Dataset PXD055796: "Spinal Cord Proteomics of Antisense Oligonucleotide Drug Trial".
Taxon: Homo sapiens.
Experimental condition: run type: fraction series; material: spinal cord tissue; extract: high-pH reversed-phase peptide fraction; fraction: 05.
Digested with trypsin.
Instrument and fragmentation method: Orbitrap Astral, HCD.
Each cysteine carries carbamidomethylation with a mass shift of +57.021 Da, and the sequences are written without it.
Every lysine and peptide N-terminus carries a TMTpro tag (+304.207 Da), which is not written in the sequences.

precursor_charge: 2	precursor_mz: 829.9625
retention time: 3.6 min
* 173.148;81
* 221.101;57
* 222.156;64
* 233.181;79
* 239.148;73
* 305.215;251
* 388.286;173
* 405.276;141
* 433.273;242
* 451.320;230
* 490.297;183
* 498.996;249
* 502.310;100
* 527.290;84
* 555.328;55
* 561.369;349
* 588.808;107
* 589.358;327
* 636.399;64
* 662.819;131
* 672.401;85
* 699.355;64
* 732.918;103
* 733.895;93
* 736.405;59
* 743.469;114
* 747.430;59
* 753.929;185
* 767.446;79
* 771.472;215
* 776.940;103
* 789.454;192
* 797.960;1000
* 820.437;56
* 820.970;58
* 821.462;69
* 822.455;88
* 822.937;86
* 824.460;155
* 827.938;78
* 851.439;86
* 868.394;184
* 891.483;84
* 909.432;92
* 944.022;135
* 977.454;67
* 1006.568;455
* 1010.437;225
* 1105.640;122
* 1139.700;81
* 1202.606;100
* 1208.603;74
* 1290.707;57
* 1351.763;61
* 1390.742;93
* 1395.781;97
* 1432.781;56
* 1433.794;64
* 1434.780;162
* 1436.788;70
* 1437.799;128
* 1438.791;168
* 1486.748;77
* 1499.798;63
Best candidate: QGVM[Oxidation]VGMGQK (0.99)
Modifications: oxidation on M4
Mass error: -2.2 ppm
Measured neutral mass: 1657.910 Da
Residues the ladder does not order: G8-Q9
Peak assignments: cleaved tag (305.215); a(1) (405.276); b(1) (433.273); y(1) (451.320); b(2) (490.297); a(3) (561.369); b(3) (589.358); y(3) (636.399); b(4)-CH4SO (672.401); b(4) (736.405); y(4) (767.446); b(5)-CH4SO (771.472); precursor-CH4SO²⁺ (797.960); precursor-H2O²⁺ (820.970); precursor-NH3²⁺ (821.462); y(5) (824.460); y(7)-CH4SO (1006.568); y(8)-CH4SO (1105.640); b(9) (1208.603)